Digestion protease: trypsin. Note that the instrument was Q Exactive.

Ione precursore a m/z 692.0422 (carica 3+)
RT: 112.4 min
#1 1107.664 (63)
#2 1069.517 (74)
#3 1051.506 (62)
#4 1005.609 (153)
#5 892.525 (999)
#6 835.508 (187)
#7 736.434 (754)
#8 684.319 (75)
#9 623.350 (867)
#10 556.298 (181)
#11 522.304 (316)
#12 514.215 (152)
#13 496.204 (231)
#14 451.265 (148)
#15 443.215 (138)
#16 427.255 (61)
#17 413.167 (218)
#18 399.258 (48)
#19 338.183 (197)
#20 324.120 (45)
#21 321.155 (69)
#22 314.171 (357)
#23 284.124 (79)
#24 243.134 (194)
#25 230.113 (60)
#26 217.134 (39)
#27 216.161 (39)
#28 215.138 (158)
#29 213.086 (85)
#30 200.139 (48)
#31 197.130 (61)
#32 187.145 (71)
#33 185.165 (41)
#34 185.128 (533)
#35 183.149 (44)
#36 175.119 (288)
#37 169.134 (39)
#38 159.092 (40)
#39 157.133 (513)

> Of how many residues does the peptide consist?
It contains 19 residues.

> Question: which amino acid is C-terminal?
R, that is, arginine.

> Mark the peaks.
y1 +R 175.119
y2 +Y 338.183
y3 +L 451.265
y4 +A 522.304
y5 +T 623.350
y6 +L 736.434
y7 +V 835.508
y8 +G 892.525
y9 +L 1005.609
b2 +AL 185.128
b3 +E 314.171
b4 +L 427.255
b5 +E 556.298
y2-17 321.155
a2 157.133
a4 399.258
internal-TL-28 187.145
internal-TL-18 197.130
internal-PD 213.086
internal-TL 215.138
internal-LE 243.134
internal-PDA 284.124
internal-EPDA 413.167
internal-PDAET 514.215

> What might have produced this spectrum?
ALELEPDAETLGVLTALYR, secure, 99%

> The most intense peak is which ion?
The signal at m/z 892.525 is annotated y8: the last 8 residues (GVLTALYR), charge 1+.

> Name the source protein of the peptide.
Adventurous gliding motility protein AgmK (agmK, Q1D2V1), residues 2697 to 2715.